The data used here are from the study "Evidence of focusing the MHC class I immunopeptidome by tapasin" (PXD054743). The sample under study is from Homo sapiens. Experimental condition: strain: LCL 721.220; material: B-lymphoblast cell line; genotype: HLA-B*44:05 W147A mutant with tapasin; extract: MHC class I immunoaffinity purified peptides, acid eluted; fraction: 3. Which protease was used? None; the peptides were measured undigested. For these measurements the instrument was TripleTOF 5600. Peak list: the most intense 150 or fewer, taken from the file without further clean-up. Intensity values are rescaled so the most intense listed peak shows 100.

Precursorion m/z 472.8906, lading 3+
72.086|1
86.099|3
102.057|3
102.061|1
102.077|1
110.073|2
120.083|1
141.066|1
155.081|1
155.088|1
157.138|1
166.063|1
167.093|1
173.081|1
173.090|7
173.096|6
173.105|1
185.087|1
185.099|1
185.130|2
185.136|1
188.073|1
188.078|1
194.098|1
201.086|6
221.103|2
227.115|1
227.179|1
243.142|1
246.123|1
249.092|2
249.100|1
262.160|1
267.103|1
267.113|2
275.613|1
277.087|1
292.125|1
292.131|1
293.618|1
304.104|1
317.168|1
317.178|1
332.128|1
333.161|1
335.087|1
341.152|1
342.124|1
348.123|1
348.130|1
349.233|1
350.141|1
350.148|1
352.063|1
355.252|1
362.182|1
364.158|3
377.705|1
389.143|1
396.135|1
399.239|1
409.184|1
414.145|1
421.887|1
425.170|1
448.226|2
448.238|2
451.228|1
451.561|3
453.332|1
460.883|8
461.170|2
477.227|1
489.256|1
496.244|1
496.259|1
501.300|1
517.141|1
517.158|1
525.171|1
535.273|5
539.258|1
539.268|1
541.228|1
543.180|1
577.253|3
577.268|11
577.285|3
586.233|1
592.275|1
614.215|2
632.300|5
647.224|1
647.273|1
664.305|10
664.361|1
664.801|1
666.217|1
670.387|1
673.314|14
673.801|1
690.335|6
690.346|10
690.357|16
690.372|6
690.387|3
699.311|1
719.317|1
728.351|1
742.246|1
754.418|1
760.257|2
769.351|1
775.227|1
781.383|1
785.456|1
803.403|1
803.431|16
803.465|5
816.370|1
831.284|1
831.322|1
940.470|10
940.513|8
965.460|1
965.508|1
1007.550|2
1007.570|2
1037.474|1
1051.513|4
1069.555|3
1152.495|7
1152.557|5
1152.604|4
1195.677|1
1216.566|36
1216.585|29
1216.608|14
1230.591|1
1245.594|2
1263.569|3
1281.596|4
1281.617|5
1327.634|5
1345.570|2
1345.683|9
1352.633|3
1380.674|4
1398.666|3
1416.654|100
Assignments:
292.131  y2
448.226  y3
577.268  y4
690.357  y5
803.431  y6
940.513  y7
1069.555  y8
535.273  y8^2+
1216.585  y9
1345.570  y10
673.314  y10^2+
201.086  b2
348.123  b3
614.215  b5
364.158  b6^2+
785.456  y6-H2O
1051.513  y8-H2O
1281.617  y10-CH4SO
1327.634  y10-H2O
664.305  y10-H2O^2+
173.090  a2
586.233  a5
451.561  precursor-CH4SO^3+
1416.654  precursor
396.135  internal M[Oxidation]EH-H2O
399.239  internal LER
414.145  internal M[Oxidation]EH
543.180  internal EM[Oxidation]EH
86.099  immonium L/I
102.057  immonium E
110.073  immonium H
664.801  y10-H2O^2+ iso1
Best hit: AEM[Oxidation]EHLLERSW (prob. 99%)
Formula: C61H93N17O20S; Intensity explained: 52%; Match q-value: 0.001; From protein: E3 ubiquitin-protein ligase synoviolin (SYVN1, Q86TM6); Organism: Homo sapiens; Precursor neutral mass: 1415.650 Da